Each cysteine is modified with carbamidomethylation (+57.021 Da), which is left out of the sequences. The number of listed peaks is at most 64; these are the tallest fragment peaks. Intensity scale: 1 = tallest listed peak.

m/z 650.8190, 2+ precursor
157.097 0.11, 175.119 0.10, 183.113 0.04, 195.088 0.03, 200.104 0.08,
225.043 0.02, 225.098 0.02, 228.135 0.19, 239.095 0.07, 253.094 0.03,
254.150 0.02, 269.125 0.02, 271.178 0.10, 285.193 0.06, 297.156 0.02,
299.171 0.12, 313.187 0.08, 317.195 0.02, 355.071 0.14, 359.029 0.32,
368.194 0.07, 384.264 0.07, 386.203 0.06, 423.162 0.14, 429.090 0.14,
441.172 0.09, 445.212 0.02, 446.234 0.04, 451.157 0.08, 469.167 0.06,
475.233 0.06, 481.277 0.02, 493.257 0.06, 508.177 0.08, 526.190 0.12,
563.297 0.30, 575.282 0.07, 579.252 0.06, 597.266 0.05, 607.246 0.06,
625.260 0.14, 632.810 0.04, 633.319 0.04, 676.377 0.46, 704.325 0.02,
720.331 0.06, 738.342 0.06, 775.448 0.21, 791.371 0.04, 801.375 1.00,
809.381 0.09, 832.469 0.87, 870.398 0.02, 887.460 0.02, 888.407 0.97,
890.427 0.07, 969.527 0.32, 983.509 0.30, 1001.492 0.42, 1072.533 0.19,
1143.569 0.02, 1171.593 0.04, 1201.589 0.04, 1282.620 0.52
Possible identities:
1. ESDHGVLAPYGR	confident
Mods: none | Molecular formula: C56H85N17O19 | Theoretical neutral mass: 1299.6208 Da | Mass error: +2.1 ppm | Share of listed intensity explained: 38% | Bond coverage: 8 of 11 | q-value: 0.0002 | Neutral mass: 1299.623 Da | Order not shown by the fragments: S2-D3, P9-G11
Marked peaks: 175.119 is y1, 563.297 is y5, 676.377 is y6, 775.448 is y7, 832.469 is y8, 969.527 is y9, 1171.593 is y11, 469.167 is b4, 526.190 is b5, 625.260 is b6, 738.342 is b7, 809.381 is b8, 475.233 is y4-17, 451.157 is b4-18, 508.177 is b5-18, 607.246 is b6-18, 720.331 is b7-18, 791.371 is b8-18, 441.172 is a4, 597.266 is a6, 157.097 is int(GV), 195.088 is int(HG), 225.098 is int(DH-28), 253.094 is int(DH)

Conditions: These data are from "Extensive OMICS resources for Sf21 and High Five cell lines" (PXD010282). Organisms in this study: Spodoptera frugiperda and Trichoplusia ni. Digestion: trypsin. Charge deconvolution was applied to those fragments whose charge was readable.